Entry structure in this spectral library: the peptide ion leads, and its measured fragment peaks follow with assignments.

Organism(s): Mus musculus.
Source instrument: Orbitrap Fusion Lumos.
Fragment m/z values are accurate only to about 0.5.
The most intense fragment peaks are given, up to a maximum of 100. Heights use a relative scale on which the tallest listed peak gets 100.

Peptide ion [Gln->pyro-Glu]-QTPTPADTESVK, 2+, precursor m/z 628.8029
611.30 = 100, 171.08 = 77, 846.36 = 73 y8, 244.16 = 67, 423.91 = 47 y8^2+, 284.23 = 47, 129.19 = 41, 199.11 = 40, 847.36 = 34 y8 isotope, 147.13 = 34 y1,
593.29 = 30, 175.15 = 29, 583.16 = 29, 183.14 = 26, 601.25 = 25, 514.25 = 24, 333.26 = 24 y3, 169.15 = 23, 678.25 = 23 y6, 749.36 = 22 y7,
226.16 = 22, 203.17 = 22, 563.25 = 21 y5, 130.16 = 20, 399.21 = 20, 314.14 = 19, 575.23 = 19, 136.10 = 18, 313.17 = 18, 246.18 = 18 y2,
310.12 = 17 b3, 185.21 = 17, 181.09 = 16, 243.11 = 16, 296.15 = 16, 157.03 = 16, 462.28 = 16 y4, 141.15 = 16, 411.16 = 15 b4, 431.15 = 15,
395.15 = 15, 267.18 = 15, 198.11 = 15, 200.04 = 14, 612.23 = 14, 367.21 = 14, 499.20 = 14, 516.06 = 13, 498.18 = 13, 415.15 = 13,
429.17 = 13, 285.18 = 13, 365.22 = 13, 155.10 = 12, 608.23 = 12, 584.16 = 12, 153.06 = 12, 567.23 = 12, 201.13 = 12, 750.31 = 12 y7 isotope,
213.15 = 11 b2, 470.09 = 11, 565.21 = 11, 496.17 = 11, 424.95 = 11, 318.19 = 11, 271.15 = 11, 159.06 = 11, 187.12 = 11, 173.14 = 11,
231.13 = 11, 848.32 = 11, 197.16 = 11, 331.20 = 10, 386.20 = 10, 452.15 = 10, 240.15 = 10, 371.20 = 10, 312.16 = 10, 368.21 = 10,
292.14 = 10 b3-18, 327.19 = 10, 682.26 = 10, 664.33 = 10, 328.11 = 10, 475.38 = 10, 486.21 = 10, 172.08 = 9, 217.20 = 9, 300.23 = 9,
413.17 = 9, 482.18 = 9, 404.22 = 9, 955.37 = 9, 346.16 = 9, 497.17 = 9, 381.18 = 9, 283.17 = 9, 340.12 = 9, 297.10 = 8
How sure: almost certain, 99%

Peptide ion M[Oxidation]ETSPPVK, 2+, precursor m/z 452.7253
440.22 = 100 y4, 129.14 = 55 y1-18, 130.12 = 52, 147.10 = 47 y1, 185.07 = 39, 343.18 = 38 y3, 175.17 = 30, 600.24 = 28, 197.14 = 27, 443.85 = 26 prec-18^2+,
441.24 = 26 y4 isotope, 235.74 = 26, 401.21 = 23, 195.12 = 22, 196.17 = 22, 294.22 = 22, 312.20 = 21, 259.12 = 19 b2-18, 357.25 = 17, 157.12 = 17,
249.18 = 16 a2, 169.12 = 16, 167.11 = 15, 266.19 = 14, 527.30 = 14 y5, 214.24 = 14, 213.09 = 14, 267.75 = 14, 429.15 = 13, 277.06 = 13 b2,
226.26 = 13, 412.31 = 13, 408.72 = 13, 498.23 = 13, 628.34 = 13 y6, 528.27 = 12, 272.19 = 12, 240.07 = 12, 220.82 = 12 y4^2+, 422.19 = 12,
282.13 = 11, 611.38 = 11, 264.13 = 11, 215.10 = 10, 225.13 = 10, 258.10 = 10, 158.07 = 10, 443.17 = 10, 246.16 = 10 y2, 310.12 = 10,
425.20 = 10, 421.08 = 9, 747.36 = 9, 411.22 = 9, 767.36 = 9, 245.26 = 9, 353.32 = 9, 529.25 = 9, 314.34 = 8, 486.31 = 8,
757.43 = 8 y7, 315.97 = 8, 322.12 = 8, 183.14 = 8, 381.11 = 8, 140.16 = 8, 399.30 = 8, 224.12 = 8, 136.05 = 8, 241.11 = 8,
344.32 = 8, 330.15 = 8, 288.44 = 8, 384.17 = 8, 729.29 = 7, 319.73 = 7, 402.32 = 7, 739.25 = 7, 465.12 = 7 b4, 338.16 = 7,
447.17 = 7 b4-18, 297.24 = 7, 501.47 = 7, 186.00 = 7, 407.17 = 7, 508.37 = 7, 227.22 = 7, 629.30 = 7, 400.29 = 7, 540.17 = 7,
339.16 = 7, 228.25 = 7, 260.14 = 7, 435.13 = 7, 403.33 = 7, 256.18 = 7, 231.22 = 7, 173.17 = 7, 181.17 = 7, 393.34 = 7
How sure: almost certain, 99%

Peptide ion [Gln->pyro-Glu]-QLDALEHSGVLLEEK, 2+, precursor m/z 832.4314
411.16 = 100 b4, 258.14 = 81, 340.13 = 79 b3, 129.14 = 73 y1-18, 136.14 = 71, 1033.50 = 61 b10, 283.12 = 56, 147.14 = 55 y1, 387.20 = 46, 175.17 = 44,
1005.58 = 44, 790.20 = 43, 286.12 = 43, 276.22 = 42 y2, 1006.50 = 42, 130.09 = 42, 225.15 = 41 b2, 1011.52 = 40 y9, 1034.56 = 39 b10 isotope, 383.21 = 39 a4,
934.36 = 36 b9, 197.15 = 34 a2, 240.16 = 32, 1119.60 = 32, 1146.57 = 32 b11, 304.12 = 31, 215.16 = 31, 405.15 = 31 y3, 282.14 = 27, 187.15 = 27,
243.20 = 26, 874.52 = 26 y8, 381.19 = 26, 412.30 = 25 b4 isotope, 259.06 = 25, 284.16 = 25, 935.42 = 24 b9 isotope, 199.19 = 24, 262.15 = 24, 353.28 = 23,
355.09 = 22, 631.31 = 22 y5, 470.20 = 22, 120.24 = 22, 227.16 = 22, 518.23 = 22 y4, 183.14 = 21, 244.14 = 21, 399.24 = 21, 787.48 = 20 y7,
369.18 = 20, 736.44 = 20, 201.22 = 20, 157.05 = 19, 524.27 = 18 b5, 482.17 = 18, 1007.48 = 18, 226.12 = 18, 238.15 = 18, 803.46 = 18,
357.19 = 18, 267.16 = 17, 492.16 = 17, 494.25 = 17, 708.59 = 17, 171.13 = 16, 268.08 = 16, 877.32 = 16 b8, 245.06 = 16, 1147.70 = 16 b11 isotope,
385.15 = 16, 221.07 = 16, 623.25 = 16, 242.21 = 16, 141.11 = 16, 1129.53 = 16 b11-17, 684.44 = 16, 316.09 = 16, 605.25 = 15, 1013.46 = 15,
506.40 = 15 y9^2+ or b5-18, 632.35 = 15, 1012.45 = 15 y9 isotope, 1120.56 = 15, 614.37 = 15 y5-17, 269.18 = 15, 497.23 = 14, 916.36 = 14 b9-18, 241.09 = 14, 354.18 = 14,
185.20 = 14, 370.20 = 14, 417.21 = 14, 476.16 = 14, 603.70 = 14, 791.25 = 14, 341.16 = 14, 300.13 = 14, 167.10 = 14, 804.45 = 14
How sure: almost certain, 99%

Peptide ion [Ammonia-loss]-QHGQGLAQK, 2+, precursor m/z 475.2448
129.18 = 100 y1-18, 491.20 = 63 b5, 147.12 = 54 y1, 249.09 = 51 b2, 221.16 = 51 a2, 130.13 = 49, 357.27 = 39, 258.19 = 38, 688.34 = 37, 575.24 = 29,
234.05 = 27, 576.30 = 27, 216.16 = 26, 140.13 = 26, 604.30 = 26 b6, 240.25 = 25, 720.39 = 25, 323.20 = 23, 257.19 = 23 y2-18, 306.12 = 21 b3,
185.14 = 20, 183.21 = 19, 346.15 = 19 y3, 360.41 = 19, 260.14 = 19, 406.39 = 18, 494.25 = 17, 492.13 = 17 b5 isotope, 331.79 = 17, 311.21 = 17,
434.25 = 16 b4, 175.14 = 15, 574.32 = 14, 347.12 = 14, 701.35 = 14 y7, 200.12 = 14, 158.08 = 14, 457.19 = 13, 516.18 = 13, 364.09 = 13,
343.20 = 13, 235.14 = 13, 204.06 = 13, 231.20 = 13, 186.20 = 13, 466.88 = 13, 213.14 = 13, 307.14 = 13, 459.27 = 12 y4, 157.10 = 12,
273.62 = 12, 275.15 = 12 y2, 540.26 = 12, 336.16 = 12, 203.07 = 11, 199.15 = 11, 543.34 = 11, 297.40 = 11, 329.19 = 11, 195.12 = 11,
218.11 = 11, 689.29 = 11, 247.51 = 10, 293.11 = 10, 499.19 = 10, 270.34 = 10, 557.91 = 10, 259.18 = 10, 559.21 = 10, 328.25 = 10 y3-18,
241.23 = 10, 417.30 = 10, 176.09 = 10, 262.07 = 10, 295.07 = 10, 587.20 = 9, 428.22 = 9, 431.24 = 9, 289.27 = 9, 684.32 = 9,
302.32 = 9, 227.12 = 9, 410.32 = 9, 223.19 = 9, 386.01 = 8, 623.29 = 8, 211.09 = 8, 586.26 = 8 b6-18, 402.53 = 8, 299.12 = 8,
136.06 = 8, 324.25 = 8, 629.26 = 8, 232.15 = 8, 171.15 = 8, 395.10 = 8, 283.21 = 8, 337.06 = 8, 173.11 = 8, 187.23 = 8
How sure: almost certain, 99%

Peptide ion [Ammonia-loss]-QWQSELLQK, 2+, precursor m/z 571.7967
270.15 = 100 a2, 130.09 = 83, 258.12 = 73, 298.14 = 66 b2, 717.40 = 58 y6, 147.10 = 56 y1, 136.08 = 53, 297.14 = 52, 501.35 = 51 y4, 257.10 = 49 y2-18,
275.16 = 49 y2, 129.06 = 48 y1-18, 388.29 = 48 y3, 199.18 = 40, 280.16 = 40 b2-18, 187.15 = 39, 242.14 = 38, 255.11 = 37, 330.24 = 35, 326.16 = 31,
426.18 = 30 b3, 424.17 = 29, 159.06 = 29 imm. W, 554.26 = 28, 327.17 = 28, 217.07 = 28, 414.18 = 27, 240.18 = 27, 495.28 = 27, 227.15 = 27,
132.11 = 27, 441.15 = 26, 185.20 = 25, 175.15 = 24, 271.17 = 24, 718.39 = 24 y6 isotope, 269.12 = 23, 312.20 = 23, 213.23 = 23, 223.11 = 21,
423.20 = 21, 354.19 = 20, 215.13 = 20, 211.17 = 20, 539.46 = 20, 624.18 = 20, 555.16 = 20, 315.17 = 19, 553.15 = 19, 243.23 = 19,
197.09 = 18, 198.11 = 18, 630.38 = 17 y5, 516.31 = 17, 829.33 = 17, 407.11 = 17, 828.39 = 17, 379.22 = 17, 120.22 = 17, 259.11 = 17,
212.16 = 16, 299.19 = 16, 443.32 = 16, 355.10 = 16, 171.07 = 16, 157.11 = 16, 186.07 = 16, 353.25 = 15, 496.21 = 15, 427.02 = 15,
272.16 = 15, 538.35 = 15, 328.10 = 15, 239.18 = 15, 415.03 = 15, 195.18 = 14, 225.21 = 14, 153.00 = 14, 207.20 = 14, 329.30 = 14,
311.15 = 14, 384.24 = 14, 251.15 = 14, 309.15 = 13, 201.14 = 13, 508.29 = 13, 464.27 = 13, 310.16 = 13, 345.11 = 13, 372.22 = 13,
396.29 = 13, 216.14 = 13, 502.45 = 13 y4 isotope, 340.06 = 13, 244.16 = 12, 169.13 = 12, 543.17 = 12, 593.12 = 12, 344.15 = 12, 413.22 = 12
How sure: almost certain, 99%